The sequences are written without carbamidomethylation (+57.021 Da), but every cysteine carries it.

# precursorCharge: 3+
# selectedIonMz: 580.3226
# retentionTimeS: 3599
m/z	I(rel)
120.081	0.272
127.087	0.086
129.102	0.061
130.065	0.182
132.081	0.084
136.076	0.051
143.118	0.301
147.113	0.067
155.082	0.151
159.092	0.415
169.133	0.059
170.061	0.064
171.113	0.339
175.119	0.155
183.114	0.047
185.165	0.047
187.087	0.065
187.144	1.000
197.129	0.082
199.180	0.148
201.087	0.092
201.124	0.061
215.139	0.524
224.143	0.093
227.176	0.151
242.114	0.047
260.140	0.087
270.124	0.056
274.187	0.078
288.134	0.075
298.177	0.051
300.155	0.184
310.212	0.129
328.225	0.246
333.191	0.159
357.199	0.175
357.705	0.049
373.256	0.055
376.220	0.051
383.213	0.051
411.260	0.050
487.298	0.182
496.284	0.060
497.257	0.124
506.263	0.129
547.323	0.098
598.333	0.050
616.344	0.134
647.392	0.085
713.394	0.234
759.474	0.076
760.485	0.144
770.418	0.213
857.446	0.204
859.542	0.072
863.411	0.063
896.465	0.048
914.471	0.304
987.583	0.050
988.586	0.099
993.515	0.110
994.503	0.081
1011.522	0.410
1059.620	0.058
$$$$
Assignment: TLLITWPGSGPENVVR - 0.99
PTMs: none | Elemental formula: C79H127N21O23 | Calculated monoisotopic mass: 1737.9414 Da | Matched intensity: 64% | Backbone bonds with an ion: 12 of 15 | Precursor neutral mass: 1737.946 Da | Residues whose order the peaks leave open: T1-L2, I4-W6
Annotation:
127.09: internal-PG-CO
155.08: internal-PG
159.09: W immonium
175.12: y1
187.14: a2
197.13: b2-H2O
199.18: internal-LL-CO
215.14: b2
227.18: internal-LL
242.11: internal-PGS
260.14: internal-TW-CO
270.12: internal-TW-H2O
274.19: y2
288.13: internal-TW
310.21: b3-H2O
328.23: b3
357.20: y6++
373.26: y3
487.30: y4
497.26: y10-H2O++
506.26: y10++
598.33: y5-H2O
616.34: y5
713.39: y6
770.42: y7
857.45: y8
896.47: y9-H2O
914.47: y9
993.52: y10-H2O
994.50: y10-NH3
1011.52: y10
Probable co-eluting peptide: VAEVLVTLWK, charge 2, m/z 579.35; its peaks: y1 147.11, b2 171.11, b3 300.16, y2 333.19, y4 547.32, y6 759.47, y8 987.58

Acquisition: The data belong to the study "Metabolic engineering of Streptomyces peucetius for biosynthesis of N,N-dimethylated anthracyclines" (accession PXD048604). The sample was obtained from Streptomyces peucetius subsp. caesius. Digested with trypsin. Recorded with HCD fragmentation (instrument: Q Exactive HF).